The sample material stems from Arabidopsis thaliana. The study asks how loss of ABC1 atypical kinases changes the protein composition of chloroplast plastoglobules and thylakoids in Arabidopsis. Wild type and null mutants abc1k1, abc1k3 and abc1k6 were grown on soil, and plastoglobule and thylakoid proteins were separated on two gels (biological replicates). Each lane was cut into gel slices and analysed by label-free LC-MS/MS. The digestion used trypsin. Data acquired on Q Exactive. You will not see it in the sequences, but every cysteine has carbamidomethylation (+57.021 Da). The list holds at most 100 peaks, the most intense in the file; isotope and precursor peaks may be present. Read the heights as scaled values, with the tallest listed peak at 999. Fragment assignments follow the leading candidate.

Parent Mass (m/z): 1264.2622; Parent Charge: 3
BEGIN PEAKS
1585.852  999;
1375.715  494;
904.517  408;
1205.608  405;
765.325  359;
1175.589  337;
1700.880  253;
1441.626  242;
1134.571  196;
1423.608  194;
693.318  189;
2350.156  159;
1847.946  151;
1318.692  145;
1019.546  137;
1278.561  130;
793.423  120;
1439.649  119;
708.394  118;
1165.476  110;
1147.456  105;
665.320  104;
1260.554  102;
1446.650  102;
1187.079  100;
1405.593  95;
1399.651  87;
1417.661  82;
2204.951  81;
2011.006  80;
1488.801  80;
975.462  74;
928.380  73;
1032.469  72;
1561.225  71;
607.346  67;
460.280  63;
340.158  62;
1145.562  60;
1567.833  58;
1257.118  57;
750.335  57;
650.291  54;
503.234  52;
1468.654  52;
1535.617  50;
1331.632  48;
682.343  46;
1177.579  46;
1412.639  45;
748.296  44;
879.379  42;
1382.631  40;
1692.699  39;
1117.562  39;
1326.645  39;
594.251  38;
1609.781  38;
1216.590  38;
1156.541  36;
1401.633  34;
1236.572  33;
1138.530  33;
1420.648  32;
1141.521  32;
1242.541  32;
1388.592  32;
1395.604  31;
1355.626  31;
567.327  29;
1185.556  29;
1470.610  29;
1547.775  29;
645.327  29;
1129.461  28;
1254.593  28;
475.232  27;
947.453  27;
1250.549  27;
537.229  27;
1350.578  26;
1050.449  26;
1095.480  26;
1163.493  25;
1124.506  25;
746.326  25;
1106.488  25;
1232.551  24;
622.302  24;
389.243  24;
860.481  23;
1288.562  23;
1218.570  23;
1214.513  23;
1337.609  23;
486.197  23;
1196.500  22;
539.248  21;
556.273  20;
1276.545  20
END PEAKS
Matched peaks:
389.24 → y3
460.28 → y4
537.23 → b5
594.25 → b6
607.35 → y5
645.33 → internal PVTFAE
650.29 → internal PGGQYF
665.32 → a7
693.32 → b7
708.39 → y6
750.34 → b8
793.42 → y15²⁺
879.38 → b9
904.52 → y8
1019.55 → y9
1050.45 → b11
1134.57 → y10
1147.46 → b12-H2O
1165.48 → b12
1175.59 → y22²⁺
1205.61 → y11
1257.12 → y23²⁺
1260.55 → b13-H2O
1278.56 → b13
1318.69 → y12
1375.72 → y13
1423.61 → b14-H2O
1441.63 → b14
1488.80 → y14
1567.83 → y15-H2O
1585.85 → y15
1700.88 → y16
1847.95 → y17
2011.01 → y18
2350.16 → y22
Candidate peptides: {"INGLDGVGEGNDLYPGGQYFDPLGLADDPVTFAELK + an aluminium ion in place of three protons (+23.958 Da) (site open)": 0.90}
Taxon: Arabidopsis thaliana; Precursor neutral mass: 3789.765 Da